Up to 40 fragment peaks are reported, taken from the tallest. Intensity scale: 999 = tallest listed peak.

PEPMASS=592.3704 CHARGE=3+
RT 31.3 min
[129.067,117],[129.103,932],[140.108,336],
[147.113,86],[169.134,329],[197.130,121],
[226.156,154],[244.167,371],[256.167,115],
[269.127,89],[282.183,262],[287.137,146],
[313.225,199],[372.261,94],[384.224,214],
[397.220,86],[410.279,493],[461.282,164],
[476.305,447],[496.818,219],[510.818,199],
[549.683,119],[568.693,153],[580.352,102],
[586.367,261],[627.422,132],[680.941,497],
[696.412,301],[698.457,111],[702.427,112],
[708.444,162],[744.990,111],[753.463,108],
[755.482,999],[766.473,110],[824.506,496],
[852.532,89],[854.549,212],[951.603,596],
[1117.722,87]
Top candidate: AGGTKPK[+56.0262]KPVGAAK[+56.0262]KPK
ID confidence: likely, 65%
Runners-up: AGGTKPKK[+56.0262]PVGAAK[+56.0262]KPK [unlikely, 20%]
The peaks do not settle the modification site.
Protein match: Histone H1.2 (H1-2, P16403)
Assignments for the leading candidate:
y1	147.113
y2	244.167
y3	372.261
y5	627.422
y6	698.457
y7	755.482
y8	854.549
y9	951.603
y9++	476.305
y12++	680.941
y13++	744.990
y15+++	549.683
y16++	852.532
y16+++	568.693
b2	129.067
b4	287.137
b7	696.412
b8	824.506
b9++	461.282
b10++	510.818
b14++	702.427
b15++	766.473
y1-H2O	129.103
y2-H2O	226.156
b4-H2O	269.127
b5-H2O	397.220
parent-H2O+++	586.367
int. PV-CO	169.134
int. PV	197.130
int. AK[+56.0262]	256.167
int. PK[+56.0262]	282.183
int. K[+56.0262]K	313.225
int. GTKP	384.224
int. KPK[+56.0262]	410.279
int. PVGAAK[+56.0262]	580.352

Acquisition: Sample: Homo sapiens. The sample: strain: U2OS; material: cells (histone gel bands from total extract). Digestion protease: trypsin. Instrument: Q Exactive HF (fragmentation by HCD).